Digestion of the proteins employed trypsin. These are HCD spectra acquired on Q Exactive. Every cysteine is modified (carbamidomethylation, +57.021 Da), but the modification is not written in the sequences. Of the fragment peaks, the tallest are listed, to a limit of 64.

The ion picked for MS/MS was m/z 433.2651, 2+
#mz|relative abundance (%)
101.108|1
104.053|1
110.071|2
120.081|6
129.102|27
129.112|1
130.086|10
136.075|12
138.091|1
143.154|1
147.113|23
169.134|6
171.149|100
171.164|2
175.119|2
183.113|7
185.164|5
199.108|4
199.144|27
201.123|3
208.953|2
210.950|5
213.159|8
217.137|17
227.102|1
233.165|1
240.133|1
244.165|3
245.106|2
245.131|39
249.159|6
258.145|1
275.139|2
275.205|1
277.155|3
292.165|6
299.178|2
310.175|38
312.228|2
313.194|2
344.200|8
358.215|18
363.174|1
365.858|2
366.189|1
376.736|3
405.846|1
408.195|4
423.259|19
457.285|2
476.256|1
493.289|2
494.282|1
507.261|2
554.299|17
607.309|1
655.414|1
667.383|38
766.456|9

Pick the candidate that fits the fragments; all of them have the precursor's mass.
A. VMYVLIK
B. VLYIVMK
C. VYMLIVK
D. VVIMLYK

Option D. The b and y ion matches total 2 for A, 3 for B, 3 for C and 8 for D.

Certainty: 99%
Ion assignments:
171.149,a2
245.131,internal IM
310.175,y2
667.383,y5
199.144,b2
129.102,y1-18
147.113,y1
423.259,y3
358.215,internal IML
217.137,internal IM-28
554.299,y4
136.075,imm Y
130.086,y1-17
766.456,y6
213.159,internal VI
344.200,internal VIM
292.165,y2-18
249.159,internal LY-28
185.164,internal VI-28
408.195,internal MLY
277.155,internal LY
457.285,internal VIML
312.228,b3
104.053,imm M
101.108,imm K